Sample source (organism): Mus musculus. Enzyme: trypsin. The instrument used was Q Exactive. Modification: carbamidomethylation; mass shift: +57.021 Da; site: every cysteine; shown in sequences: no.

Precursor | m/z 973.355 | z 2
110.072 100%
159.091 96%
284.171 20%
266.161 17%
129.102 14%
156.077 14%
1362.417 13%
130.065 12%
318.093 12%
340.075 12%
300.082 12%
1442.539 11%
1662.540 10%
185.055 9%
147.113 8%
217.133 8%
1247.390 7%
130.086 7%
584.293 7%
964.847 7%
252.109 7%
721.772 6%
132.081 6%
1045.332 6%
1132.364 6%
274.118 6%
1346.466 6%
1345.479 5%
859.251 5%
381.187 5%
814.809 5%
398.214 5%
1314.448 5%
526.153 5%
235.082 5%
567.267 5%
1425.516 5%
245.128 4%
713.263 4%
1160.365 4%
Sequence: DSDWPFCSDDDWNHK with a sodium ion in place of a proton (+21.982 Da); the site is not settled, fairly high
Source protein: Fibrinogen alpha chain (Fga, E9PV24) | Location: 50-64 | Measured neutral mass: 1944.695 Da
Ion assignments:
110.07: H immonium
159.09: W immonium
284.17: y2
266.16: y2-H2O
129.10: y1-H2O
1362.42: b11
318.09: b3
340.08: int(SD[Cation:Na]D)
300.08: b3-H2O
1442.54: y11
1662.54: b13
185.06: b2-H2O
147.11: y1
217.13: int(PF-CO)
1247.39: b10
130.09: y1-NH3
584.29: y4
964.85: prec-NH3++
252.11: int(NH)
721.77: y11++
1132.36: b9
1345.48: y10
381.19: y3-NH3
814.81: y12++
398.21: y3
567.27: y4-NH3
1425.52: y11-NH3
245.13: int(PF)
713.26: y11-NH3++